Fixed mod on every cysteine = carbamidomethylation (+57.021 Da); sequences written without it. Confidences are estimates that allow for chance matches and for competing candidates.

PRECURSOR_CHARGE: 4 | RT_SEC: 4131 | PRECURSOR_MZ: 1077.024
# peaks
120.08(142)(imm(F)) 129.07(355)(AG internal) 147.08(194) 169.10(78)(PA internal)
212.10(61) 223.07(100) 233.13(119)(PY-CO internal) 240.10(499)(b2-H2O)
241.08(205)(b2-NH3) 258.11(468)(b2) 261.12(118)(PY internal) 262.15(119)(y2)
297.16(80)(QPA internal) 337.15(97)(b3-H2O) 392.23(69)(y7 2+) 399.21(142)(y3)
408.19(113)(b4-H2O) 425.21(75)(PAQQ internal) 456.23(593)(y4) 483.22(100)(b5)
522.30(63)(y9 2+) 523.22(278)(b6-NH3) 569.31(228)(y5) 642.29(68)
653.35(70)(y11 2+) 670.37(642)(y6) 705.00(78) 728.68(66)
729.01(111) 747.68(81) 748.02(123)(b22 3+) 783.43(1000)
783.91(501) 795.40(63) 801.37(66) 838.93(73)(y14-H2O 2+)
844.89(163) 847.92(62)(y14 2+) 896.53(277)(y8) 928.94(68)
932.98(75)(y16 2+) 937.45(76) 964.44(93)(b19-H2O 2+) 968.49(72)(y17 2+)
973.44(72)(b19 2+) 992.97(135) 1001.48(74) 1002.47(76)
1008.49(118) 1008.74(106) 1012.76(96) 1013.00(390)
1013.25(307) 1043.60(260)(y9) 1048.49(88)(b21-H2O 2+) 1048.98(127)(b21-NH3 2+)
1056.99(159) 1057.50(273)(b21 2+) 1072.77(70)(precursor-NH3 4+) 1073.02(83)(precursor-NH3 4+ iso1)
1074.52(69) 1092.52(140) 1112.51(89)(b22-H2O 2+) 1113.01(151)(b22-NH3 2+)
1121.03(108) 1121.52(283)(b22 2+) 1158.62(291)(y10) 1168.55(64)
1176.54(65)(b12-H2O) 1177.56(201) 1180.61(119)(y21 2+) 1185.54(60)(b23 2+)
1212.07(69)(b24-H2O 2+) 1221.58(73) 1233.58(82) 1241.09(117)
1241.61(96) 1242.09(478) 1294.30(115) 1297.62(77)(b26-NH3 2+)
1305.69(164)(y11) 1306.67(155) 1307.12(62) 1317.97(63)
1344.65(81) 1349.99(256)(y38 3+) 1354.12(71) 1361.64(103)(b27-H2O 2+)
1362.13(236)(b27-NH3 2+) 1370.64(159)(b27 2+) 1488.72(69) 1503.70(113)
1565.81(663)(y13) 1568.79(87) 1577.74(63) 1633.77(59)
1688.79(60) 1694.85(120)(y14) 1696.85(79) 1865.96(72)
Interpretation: EQPAGGAEGFHLHGVQENSPAQQAGLEPYFDFIITIGHSR, 0.90
Calculated monoisotopic mass: 4304.0675 Da | Explained intensity: 58% | Bonds covered: 19 of 39 | Protein match: Golgi reassembly-stacking protein 1 (GORASP1, Q9BQQ3) | Taxon: Homo sapiens | Residues the ladder does not order: E1-Q2, P3-G5, G6-S19, P20-A21, G25-L26, P28-Y29, S39-R40

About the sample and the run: The sample originates from Homo sapiens. Fragment ions were generated by HCD.